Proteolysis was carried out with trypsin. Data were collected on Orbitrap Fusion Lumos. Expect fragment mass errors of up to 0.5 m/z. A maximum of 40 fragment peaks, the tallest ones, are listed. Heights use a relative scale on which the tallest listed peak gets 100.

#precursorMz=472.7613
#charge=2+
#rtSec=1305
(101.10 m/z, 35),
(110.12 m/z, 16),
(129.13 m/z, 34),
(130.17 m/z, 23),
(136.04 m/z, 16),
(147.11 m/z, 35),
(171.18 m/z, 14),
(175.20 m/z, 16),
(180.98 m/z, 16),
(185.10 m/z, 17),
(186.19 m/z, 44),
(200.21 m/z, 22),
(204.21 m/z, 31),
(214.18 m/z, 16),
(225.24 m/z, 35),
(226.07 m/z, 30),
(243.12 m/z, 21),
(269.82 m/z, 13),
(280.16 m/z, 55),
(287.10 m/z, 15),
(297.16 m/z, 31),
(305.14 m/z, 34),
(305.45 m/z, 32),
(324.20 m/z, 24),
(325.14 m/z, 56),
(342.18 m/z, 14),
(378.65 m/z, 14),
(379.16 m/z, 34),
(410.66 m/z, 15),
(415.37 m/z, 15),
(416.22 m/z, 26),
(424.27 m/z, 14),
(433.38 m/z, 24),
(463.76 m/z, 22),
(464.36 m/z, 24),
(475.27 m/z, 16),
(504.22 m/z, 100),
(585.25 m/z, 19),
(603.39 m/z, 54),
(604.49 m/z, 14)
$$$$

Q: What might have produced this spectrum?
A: QNVVAQTGK
Posterior probability: 99%

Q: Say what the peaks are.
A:
a_1+: 101.10
y_1-H2O+: 129.13
y_1+: 147.11
y_2-H2O+: 186.19
y_2+: 204.21
b_2+: 243.12
y_3-H2O+: 287.10
y_3+: 305.14
b_3-H2O+: 324.20
b_3-NH3+: 325.14
b_3+: 342.18
y_4-NH3+: 416.22
b_4-NH3+: 424.27
y_4+: 433.38
precursor-H2O++: 463.76
y_5+: 504.22
y_6+: 603.39
y_6+ iso1: 604.49